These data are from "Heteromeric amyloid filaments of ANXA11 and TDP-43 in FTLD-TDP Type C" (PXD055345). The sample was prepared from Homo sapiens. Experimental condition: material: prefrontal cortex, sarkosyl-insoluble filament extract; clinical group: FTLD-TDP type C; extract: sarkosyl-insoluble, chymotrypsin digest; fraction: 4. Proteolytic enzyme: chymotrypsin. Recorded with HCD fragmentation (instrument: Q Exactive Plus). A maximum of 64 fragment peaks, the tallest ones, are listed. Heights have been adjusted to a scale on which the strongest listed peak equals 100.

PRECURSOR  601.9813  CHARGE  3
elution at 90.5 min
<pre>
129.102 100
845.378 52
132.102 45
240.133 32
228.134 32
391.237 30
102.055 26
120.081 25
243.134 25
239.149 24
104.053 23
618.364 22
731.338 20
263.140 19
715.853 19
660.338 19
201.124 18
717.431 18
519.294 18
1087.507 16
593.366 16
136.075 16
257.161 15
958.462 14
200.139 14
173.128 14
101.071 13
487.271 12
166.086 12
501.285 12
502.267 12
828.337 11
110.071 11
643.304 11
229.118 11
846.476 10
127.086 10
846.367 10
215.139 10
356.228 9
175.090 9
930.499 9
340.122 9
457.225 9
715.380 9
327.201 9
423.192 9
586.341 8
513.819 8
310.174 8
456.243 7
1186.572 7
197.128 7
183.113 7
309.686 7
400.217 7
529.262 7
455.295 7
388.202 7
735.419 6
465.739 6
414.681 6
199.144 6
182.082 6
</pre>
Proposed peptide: AMKGDVENIEVVQKML
Posterior probability: 0.98
Calculated monoisotopic mass: 1802.9270 Da | Error: -2.8 ppm | Bonds covered: 10 of 15 | Protein: Leucine-rich PPR motif-containing protein, mitochondrial (LRPPRC, P42704) | Position in protein: 1150-1165 | Taxon: Homo sapiens | Precursor neutral mass: 1802.922 Da | Stretches of unproven order: A1-G4, D5-E7
Fragment annotation: y1 at 132.102; y2 at 263.140; y3 at 391.237; y4 at 519.294; y5 at 618.364; y5(2+) at 309.686; y6 at 717.431; y7 at 846.476; b4 at 388.202; b7 at 731.338; b8 at 845.378; b8(2+) at 423.192; b9 at 958.462; b10 at 1087.507; b11 at 1186.572; y4-18 at 501.285; y4-17 at 502.267; b8-17(2+) at 414.681; a2 at 175.090; VVQ internal at 327.201; VQK internal at 356.228; KGDV internal at 400.217; VVQK internal at 455.295; VENI internal at 456.243; VQKM internal at 487.271; Q immonium at 101.071; E immonium at 102.055; M immonium at 104.053